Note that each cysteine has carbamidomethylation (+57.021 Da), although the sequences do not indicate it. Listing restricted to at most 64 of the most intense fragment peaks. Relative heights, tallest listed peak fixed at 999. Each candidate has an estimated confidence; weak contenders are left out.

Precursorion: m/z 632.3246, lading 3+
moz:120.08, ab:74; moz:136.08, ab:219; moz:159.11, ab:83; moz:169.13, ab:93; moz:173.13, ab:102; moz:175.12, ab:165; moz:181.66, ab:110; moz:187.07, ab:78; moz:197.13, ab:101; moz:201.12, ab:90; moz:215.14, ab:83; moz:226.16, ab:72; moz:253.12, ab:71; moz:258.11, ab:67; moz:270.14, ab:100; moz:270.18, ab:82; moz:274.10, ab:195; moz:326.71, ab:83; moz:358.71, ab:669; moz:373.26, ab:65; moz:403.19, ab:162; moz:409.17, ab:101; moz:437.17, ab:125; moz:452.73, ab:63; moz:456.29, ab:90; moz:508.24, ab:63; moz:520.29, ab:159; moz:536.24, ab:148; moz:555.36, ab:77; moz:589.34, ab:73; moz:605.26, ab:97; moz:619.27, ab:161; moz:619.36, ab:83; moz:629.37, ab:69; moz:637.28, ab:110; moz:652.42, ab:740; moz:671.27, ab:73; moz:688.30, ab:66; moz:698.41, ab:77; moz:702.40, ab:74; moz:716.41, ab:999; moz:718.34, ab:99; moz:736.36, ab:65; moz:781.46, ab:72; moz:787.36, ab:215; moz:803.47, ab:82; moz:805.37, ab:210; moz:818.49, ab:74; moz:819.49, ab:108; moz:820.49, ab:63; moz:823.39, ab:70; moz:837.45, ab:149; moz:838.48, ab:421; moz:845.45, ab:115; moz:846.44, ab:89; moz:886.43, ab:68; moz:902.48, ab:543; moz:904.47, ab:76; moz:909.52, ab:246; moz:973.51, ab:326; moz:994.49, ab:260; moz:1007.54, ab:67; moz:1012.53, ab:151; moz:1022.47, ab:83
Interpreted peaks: 136.08 -> Imm-Y; 169.13 -> internal-PV-CO; 173.13 -> internal-VT-CO; 175.12 -> y1+; 187.07 -> internal-GE; 197.13 -> internal-PV; 201.12 -> internal-VT; 258.11 -> internal-AGE; 274.10 -> b3+; 326.71 -> y6-CH4SO++; 358.71 -> y6++; 373.26 -> y3+; 409.17 -> a4+; 437.17 -> b4+; 456.29 -> y4-CH4SO+; 508.24 -> a5+; 520.29 -> y4+; 536.24 -> b5+; 555.36 -> y5-CH4SO+; 619.27 -> b6-H2O+; 619.36 -> y5+; 637.28 -> b6+; 652.42 -> y6-CH4SO+; 716.41 -> y6+; 718.34 -> b7-H2O+; 736.36 -> b7+; 781.46 -> y7-CH4SO+; 805.37 -> b8-H2O+; 823.39 -> b8+; 838.48 -> y8-CH4SO+; 845.45 -> y7+; 902.48 -> y8+; 909.52 -> y9-CH4SO+; 973.51 -> y9+
Putative peptide: TGDYVTVSVAGEPVM[Oxidation]VVR (confidence 0.99)
Modifications: oxidation on M15
Calculated mass: 1893.9506 Da
Precursor error: +0.7 ppm
Cleavages seen: 14 of 17
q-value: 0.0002
Organism: Mycobacterium tuberculosis
Residues the ladder does not order: T1-D3

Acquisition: Species: Mycobacterium tuberculosis H37Rv. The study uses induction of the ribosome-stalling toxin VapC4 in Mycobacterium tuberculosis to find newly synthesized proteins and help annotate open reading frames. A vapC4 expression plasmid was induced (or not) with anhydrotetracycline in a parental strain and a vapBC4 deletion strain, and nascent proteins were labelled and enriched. Cleavage enzyme: trypsin. Spectra were acquired on Orbitrap Eclipse.